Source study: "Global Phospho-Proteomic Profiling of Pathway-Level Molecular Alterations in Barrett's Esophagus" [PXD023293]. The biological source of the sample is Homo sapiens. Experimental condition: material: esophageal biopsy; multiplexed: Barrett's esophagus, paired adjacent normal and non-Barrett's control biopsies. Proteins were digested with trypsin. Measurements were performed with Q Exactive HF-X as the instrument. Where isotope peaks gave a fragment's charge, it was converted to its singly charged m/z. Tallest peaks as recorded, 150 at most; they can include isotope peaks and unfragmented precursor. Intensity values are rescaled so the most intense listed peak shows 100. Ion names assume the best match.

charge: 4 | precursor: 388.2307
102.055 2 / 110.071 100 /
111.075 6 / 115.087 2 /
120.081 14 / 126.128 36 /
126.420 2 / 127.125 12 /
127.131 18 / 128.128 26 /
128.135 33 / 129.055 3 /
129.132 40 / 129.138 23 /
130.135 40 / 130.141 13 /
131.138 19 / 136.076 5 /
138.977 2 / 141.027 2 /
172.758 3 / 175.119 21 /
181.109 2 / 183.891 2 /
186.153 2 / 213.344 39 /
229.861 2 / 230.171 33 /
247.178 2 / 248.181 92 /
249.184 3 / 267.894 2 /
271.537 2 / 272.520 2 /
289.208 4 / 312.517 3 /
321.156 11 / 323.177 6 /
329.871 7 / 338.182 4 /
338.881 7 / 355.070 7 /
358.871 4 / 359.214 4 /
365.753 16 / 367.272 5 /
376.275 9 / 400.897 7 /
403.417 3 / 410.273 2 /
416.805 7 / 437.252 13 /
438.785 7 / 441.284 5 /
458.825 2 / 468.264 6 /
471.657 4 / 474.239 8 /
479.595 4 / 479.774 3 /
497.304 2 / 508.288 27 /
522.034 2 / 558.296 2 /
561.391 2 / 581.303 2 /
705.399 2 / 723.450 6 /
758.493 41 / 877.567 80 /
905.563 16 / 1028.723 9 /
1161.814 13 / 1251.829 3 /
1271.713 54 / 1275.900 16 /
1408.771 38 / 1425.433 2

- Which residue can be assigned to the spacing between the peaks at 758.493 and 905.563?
  The residue matching the gap of 147.070 is phenylalanine (F), residue mass 147.068.

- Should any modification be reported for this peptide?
  Yes, it bears a TMT 6/10/11-plex tag on the N-terminus and a TMT 6/10/11-plex tag on K1.

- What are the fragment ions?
  y(1) +R at 175.119, y(2) +Y at 338.182, y(3) +V at 437.252, y(4) +A at 508.288, y(5)²⁺ +H at 323.177, b(3) +[TMT6plex]-K[TMT6plex]GN at 758.493, b(4) +F at 905.563, y(2)-NH3 at 321.156, a(4) at 877.567, imm. H at 110.071, imm. F at 120.081, imm. Y at 136.076, whole tag at 230.171, tag reporter at 126.128, tag reporter at 127.125, tag reporter at 127.131, tag reporter at 128.128, tag reporter at 128.135, tag reporter at 129.132, tag reporter at 129.138, tag reporter at 130.135, tag reporter at 130.141, tag reporter at 131.138, imm. H 13C at 111.075

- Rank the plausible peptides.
  [TMT6plex]-K[TMT6plex]GNFHAVYR, probability 99%